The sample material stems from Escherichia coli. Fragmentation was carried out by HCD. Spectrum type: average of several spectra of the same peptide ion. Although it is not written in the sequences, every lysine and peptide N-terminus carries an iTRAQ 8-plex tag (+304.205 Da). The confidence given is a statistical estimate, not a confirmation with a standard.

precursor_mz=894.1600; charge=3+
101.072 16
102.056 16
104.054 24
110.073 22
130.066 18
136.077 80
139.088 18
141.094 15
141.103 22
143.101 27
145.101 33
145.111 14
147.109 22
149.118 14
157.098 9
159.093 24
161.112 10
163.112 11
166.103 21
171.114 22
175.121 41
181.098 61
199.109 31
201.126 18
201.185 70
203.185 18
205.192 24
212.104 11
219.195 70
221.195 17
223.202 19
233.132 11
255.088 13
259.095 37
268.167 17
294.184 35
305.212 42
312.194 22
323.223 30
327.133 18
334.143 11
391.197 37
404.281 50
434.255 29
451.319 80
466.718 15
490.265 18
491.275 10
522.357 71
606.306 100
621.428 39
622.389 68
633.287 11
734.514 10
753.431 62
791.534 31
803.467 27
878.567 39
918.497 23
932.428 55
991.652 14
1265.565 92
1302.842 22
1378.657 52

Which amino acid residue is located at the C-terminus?
It is lysine (K).

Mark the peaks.
451.319 is y(1); 522.357 is y(2); 621.428 is y(3); 734.514 is y(4); 791.534 is y(5); 878.567 is y(6); 991.652 is y(7); 1302.842 is y(10); 434.255 is b(1); 491.275 is b(2); 606.306 is b(3); 932.428 is b(6); 1265.565 is b(9); 1378.657 is b(10); 294.184 is internal IPT-H2O; 312.194 is internal IPT; 327.133 is internal DPN; 334.143 is internal DFA; 102.056 is immonium E; 305.212 is intact tag

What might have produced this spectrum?
EGDPNDFADIPTLLSGLVAK
Match probability: 0.99

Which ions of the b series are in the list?
b1, b2, b3, b6, b9 and b10.

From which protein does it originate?
Putative carboxymethylenebutenolidase (ysgA, P56262), residues 95 to 114.

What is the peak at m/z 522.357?
Ion: y(2). m/z: 522.357. Corresponds to the last 2 residues (AK), charge 1+.

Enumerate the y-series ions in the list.
y1, y2, y3, y4, y5, y6, y7 and y10.